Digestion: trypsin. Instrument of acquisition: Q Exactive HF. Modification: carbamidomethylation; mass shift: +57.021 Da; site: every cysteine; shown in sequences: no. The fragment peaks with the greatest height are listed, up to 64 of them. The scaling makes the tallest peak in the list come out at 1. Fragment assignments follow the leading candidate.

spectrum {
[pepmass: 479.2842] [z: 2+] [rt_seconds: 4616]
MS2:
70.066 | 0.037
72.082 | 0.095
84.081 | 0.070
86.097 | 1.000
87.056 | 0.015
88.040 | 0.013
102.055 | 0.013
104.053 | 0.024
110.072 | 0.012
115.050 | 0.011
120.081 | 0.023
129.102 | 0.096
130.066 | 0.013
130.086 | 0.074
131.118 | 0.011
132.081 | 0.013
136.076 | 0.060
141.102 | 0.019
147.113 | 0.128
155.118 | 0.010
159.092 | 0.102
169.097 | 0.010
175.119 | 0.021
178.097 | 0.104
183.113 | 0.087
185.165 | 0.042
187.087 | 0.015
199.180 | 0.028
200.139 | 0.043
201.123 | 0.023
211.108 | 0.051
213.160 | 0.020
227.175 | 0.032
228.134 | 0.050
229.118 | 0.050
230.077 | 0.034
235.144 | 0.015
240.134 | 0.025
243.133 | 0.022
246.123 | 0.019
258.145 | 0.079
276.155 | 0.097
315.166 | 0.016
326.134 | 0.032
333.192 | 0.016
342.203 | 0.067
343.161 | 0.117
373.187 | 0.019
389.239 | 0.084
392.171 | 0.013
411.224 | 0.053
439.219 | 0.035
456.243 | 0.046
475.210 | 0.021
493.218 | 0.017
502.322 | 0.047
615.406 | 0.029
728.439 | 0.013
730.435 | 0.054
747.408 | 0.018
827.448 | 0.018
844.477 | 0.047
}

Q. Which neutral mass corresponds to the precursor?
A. Multiplying (m/z − 1.00728) by 2 gives a neutral mass of 956.554 Da.

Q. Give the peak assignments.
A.
m/z 147.113: y1
m/z 276.155: y2
m/z 389.239: y3
m/z 502.322: y4
m/z 615.406: y5
m/z 730.435: y6
m/z 844.477: y7
m/z 228.134: b2
m/z 343.161: b3
m/z 456.243: b4
m/z 129.102: y1-H2O
m/z 130.086: y1-NH3
m/z 258.145: y2-H2O
m/z 827.448: y7-NH3
m/z 211.108: b2-NH3
m/z 326.134: b3-NH3
m/z 439.219: b4-NH3
m/z 200.139: a2
m/z 315.166: a3
m/z 199.180: int(LL-CO)
m/z 201.123: int(DL-CO)
m/z 227.175: int(LL)
m/z 229.118: int(DL)
m/z 230.077: int(ND)
m/z 243.133: int(IE)
m/z 342.203: int(DLL)
m/z 84.081: imm(K-NH3)
m/z 86.097: imm(L/I)
m/z 87.056: imm(N)
m/z 88.040: imm(D)
m/z 102.055: imm(E)

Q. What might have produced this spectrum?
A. LNDLLIEK (95%); or LNDLLLEK (5%)

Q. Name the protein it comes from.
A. Glutamate decarboxylase (GAD, A8C8H5), residues 224 to 231 (not unique: other genes encoding it, 4).

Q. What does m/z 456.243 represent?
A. m/z 456.243 = b4; the first 4 residues (LNDL), charge 1+.

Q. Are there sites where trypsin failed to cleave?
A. No, none.